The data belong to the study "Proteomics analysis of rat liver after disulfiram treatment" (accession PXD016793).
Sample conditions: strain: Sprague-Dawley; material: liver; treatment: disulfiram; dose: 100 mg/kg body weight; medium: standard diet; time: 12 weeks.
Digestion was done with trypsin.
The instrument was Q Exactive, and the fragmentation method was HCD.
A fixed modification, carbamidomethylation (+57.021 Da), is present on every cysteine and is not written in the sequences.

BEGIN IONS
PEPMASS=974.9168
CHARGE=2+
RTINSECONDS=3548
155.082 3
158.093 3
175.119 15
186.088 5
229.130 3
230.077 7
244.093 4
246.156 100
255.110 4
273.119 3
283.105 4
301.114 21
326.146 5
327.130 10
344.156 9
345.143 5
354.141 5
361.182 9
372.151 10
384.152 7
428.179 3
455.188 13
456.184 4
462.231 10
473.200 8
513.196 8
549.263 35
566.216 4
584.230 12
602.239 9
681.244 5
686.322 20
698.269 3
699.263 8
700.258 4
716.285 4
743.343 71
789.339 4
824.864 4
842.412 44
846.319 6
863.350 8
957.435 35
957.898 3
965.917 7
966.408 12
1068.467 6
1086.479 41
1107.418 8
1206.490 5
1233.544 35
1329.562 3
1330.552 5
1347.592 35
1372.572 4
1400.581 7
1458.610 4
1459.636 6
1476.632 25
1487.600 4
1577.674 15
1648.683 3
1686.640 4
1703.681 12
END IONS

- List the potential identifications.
  AGGDATENFEDVGHSTDAR (prob. 99%)

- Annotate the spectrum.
  158.093 [a3]; 175.119 [y1]; 186.088 [b3]; 229.130 [y2-NH3]; 230.077 [int(GGD)]; 244.093 [int(EN)]; 246.156 [y2]; 273.119 [a4]; 283.105 [b4-H2O]; 301.114 [b4]; 326.146 [int(HST)]; 327.130 [int(TEN-H2O)]; 344.156 [y3-NH3]; 345.143 [int(TEN)]; 354.141 [b5-H2O]; 361.182 [y3]; 372.151 [b5]; 455.188 [b6-H2O]; 462.231 [y4]; 473.200 [b6]; 549.263 [y5]; 584.230 [b7-H2O]; 602.239 [b7]; 686.322 [y6]; 698.269 [b8-H2O]; 699.263 [b8-NH3]; 716.285 [b8]; 743.343 [y7]; 789.339 [y14^2]; 824.864 [y15^2]; 842.412 [y8]; 846.319 [b9-NH3]; 863.350 [b9]; 957.435 [y9]; 965.917 [prec-H2O^2]; 966.408 [prec-NH3^2]; 1068.467 [y10-H2O]; 1086.479 [y10]; 1107.418 [b11]; 1206.490 [b12]; 1233.544 [y11]; 1330.552 [y12-NH3]; 1347.592 [y12]; 1372.572 [a14]; 1400.581 [b14]; 1458.610 [y13-H2O]; 1476.632 [y13]; 1487.600 [b15]; 1577.674 [y14]; 1686.640 [b17-NH3]; 1703.681 [b17]